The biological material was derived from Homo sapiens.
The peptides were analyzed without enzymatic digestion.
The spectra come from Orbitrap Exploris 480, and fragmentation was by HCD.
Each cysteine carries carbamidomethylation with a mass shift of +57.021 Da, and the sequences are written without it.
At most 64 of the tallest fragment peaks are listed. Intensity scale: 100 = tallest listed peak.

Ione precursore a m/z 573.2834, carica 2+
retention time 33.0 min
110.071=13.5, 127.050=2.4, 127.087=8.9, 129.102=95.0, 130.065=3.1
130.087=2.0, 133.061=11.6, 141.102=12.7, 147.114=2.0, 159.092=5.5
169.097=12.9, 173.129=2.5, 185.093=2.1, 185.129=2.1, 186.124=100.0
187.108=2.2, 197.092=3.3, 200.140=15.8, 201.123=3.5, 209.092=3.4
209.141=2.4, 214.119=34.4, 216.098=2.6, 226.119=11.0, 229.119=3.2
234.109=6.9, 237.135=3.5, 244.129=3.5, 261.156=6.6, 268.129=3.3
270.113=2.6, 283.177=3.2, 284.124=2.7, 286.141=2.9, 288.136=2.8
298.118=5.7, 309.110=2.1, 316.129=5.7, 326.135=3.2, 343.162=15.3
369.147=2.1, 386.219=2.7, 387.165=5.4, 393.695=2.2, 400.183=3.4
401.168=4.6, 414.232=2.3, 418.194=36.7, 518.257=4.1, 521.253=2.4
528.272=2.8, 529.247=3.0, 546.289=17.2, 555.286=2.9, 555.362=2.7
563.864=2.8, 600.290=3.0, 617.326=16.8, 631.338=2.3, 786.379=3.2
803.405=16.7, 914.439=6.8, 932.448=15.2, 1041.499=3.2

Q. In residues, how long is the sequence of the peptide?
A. Residue count: 10.

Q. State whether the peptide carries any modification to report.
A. No modification to report.

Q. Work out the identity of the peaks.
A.
mz,ion
133.061,y1
234.109,y2
418.194,y4
546.289,y5
617.326,y6
803.405,y7
932.448,y8
214.119,b2
343.162,b3
216.098,y2-H2O
400.183,y4-H2O
401.168,y4-NH3
786.379,y7-NH3
393.695,y7-NH3(2+)
914.439,y8-H2O
197.092,b2-NH3
326.135,b3-NH3
186.124,a2
185.093,int(PS)
200.140,int(AK)
201.123,int(VE-CO)
229.119,int(VE)
268.129,int(PST-H2O)
286.141,int(PST)
288.136,int(EW-CO)
298.118,int(EW-H2O)
316.129,int(EW)
386.219,int(WAK)
387.165,int(EWA)
414.232,int(KPST)
159.092,immonium W

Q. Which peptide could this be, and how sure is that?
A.
1. NVEWAKPSTN: 99%

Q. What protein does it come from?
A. Eukaryotic translation initiation factor 3 subunit G (EIF3G, O75821), residues 311 to 320.